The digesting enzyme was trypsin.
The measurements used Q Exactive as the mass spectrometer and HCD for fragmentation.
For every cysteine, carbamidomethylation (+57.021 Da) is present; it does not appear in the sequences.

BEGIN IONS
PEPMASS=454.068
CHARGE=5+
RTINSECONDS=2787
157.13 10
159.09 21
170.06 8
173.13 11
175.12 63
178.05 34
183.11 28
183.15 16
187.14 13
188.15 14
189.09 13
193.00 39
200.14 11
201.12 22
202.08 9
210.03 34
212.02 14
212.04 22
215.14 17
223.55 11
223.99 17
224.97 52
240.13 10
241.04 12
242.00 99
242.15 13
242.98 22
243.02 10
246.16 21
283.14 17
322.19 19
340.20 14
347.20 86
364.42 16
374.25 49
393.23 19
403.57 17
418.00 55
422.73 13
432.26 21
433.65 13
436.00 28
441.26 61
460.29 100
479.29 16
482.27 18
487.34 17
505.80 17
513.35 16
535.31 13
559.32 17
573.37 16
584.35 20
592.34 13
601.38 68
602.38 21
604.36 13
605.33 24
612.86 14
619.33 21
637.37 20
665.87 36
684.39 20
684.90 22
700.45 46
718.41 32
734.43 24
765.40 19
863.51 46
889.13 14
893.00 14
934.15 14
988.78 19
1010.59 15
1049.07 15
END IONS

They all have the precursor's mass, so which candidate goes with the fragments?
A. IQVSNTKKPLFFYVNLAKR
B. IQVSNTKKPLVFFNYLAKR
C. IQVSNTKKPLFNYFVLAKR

A, IQVSNTKKPLFFYVNLAKR. Counting the matched b and y ions gives 12 for A, 6 for B and 8 for C.

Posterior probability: 0.99
Assignments:
y(5): 601.38
y(1): 175.12
b(8)-H2O 2+: 441.26
y(3): 374.25
y(7): 863.51
y(6): 700.45
y(18) 3+: 718.41
y(11) 2+ isotope: 684.90
y(7) 2+: 432.26
y(5)-NH3: 584.35
y(11) 2+: 684.39
y(4): 487.34
y(8) 2+: 505.80
y(8): 1010.59
b(2): 242.15
Likely co-fragmented peptide: PKQIHEIKDFLLTAR/4 at m/z 453.01, with y(2) 246.16, y(3) 347.20, y(4) 460.29, y(5) 573.37, b(5) 604.36